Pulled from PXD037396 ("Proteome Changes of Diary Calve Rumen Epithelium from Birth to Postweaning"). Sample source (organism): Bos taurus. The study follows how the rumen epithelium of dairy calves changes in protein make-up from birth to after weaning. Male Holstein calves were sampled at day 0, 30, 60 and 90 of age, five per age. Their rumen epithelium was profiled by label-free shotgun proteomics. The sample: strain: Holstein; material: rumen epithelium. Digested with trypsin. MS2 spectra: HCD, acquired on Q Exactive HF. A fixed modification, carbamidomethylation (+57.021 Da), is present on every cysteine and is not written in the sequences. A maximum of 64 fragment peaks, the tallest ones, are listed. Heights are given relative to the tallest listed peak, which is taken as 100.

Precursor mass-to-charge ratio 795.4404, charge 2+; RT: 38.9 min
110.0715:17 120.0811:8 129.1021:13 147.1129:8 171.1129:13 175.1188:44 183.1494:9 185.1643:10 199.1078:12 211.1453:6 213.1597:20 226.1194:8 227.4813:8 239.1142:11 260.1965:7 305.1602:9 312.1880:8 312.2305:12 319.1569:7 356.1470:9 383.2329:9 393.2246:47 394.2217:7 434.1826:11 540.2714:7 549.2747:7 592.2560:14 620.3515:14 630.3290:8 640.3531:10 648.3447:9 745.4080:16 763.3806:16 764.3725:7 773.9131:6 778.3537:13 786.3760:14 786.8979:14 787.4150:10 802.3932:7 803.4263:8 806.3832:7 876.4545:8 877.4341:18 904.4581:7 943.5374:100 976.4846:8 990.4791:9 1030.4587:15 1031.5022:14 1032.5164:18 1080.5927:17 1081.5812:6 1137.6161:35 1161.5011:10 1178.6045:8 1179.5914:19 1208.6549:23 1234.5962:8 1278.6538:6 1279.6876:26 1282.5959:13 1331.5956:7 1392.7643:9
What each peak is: 175.1188 is y(1) +R, 904.4581 is y(10), 1032.5164 is y(12) +GA, 1179.5914 is y(13) +F, 1278.6538 is y(14) +V, 213.1597 is b(2) +LV, 312.2305 is b(3) +V, 786.3760 is y(9)-NH3, 185.1643 is a(2), 120.0811 is F immonium
Peptide call: LVVVFGATGAQ(deam)GGSVAR (tentative, 60%)
Neutral mass: 1588.866 Da